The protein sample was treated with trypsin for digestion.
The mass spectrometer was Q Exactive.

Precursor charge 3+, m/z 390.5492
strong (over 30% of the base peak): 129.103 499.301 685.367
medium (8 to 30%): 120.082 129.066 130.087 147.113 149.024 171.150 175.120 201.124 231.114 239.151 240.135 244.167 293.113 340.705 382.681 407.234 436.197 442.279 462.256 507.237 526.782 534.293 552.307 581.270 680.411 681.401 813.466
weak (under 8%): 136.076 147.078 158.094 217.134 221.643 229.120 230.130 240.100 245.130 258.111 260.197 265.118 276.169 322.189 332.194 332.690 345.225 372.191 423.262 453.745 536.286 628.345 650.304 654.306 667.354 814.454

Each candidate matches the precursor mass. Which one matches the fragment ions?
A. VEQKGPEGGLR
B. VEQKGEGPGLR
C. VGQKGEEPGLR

VEQKGEGPGLR (B).

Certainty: confident
Peak identities:
- 175.120: y(1)
- 345.225: y(3)
- 442.279: y(4)
- 221.643: y(4)++
- 499.301: y(5)
- 628.345: y(6)
- 685.367: y(7)
- 813.466: y(8)
- 407.234: y(8)++
- 229.120: b(2)
- 158.094: y(1)-NH3
- 667.354: y(7)-H2O
- 462.256: y(9)-H2O++
- 526.782: y(10)-H2O++
- 654.306: b(6)-NH3
- 201.124: a(2)
- 372.191: internal KGEG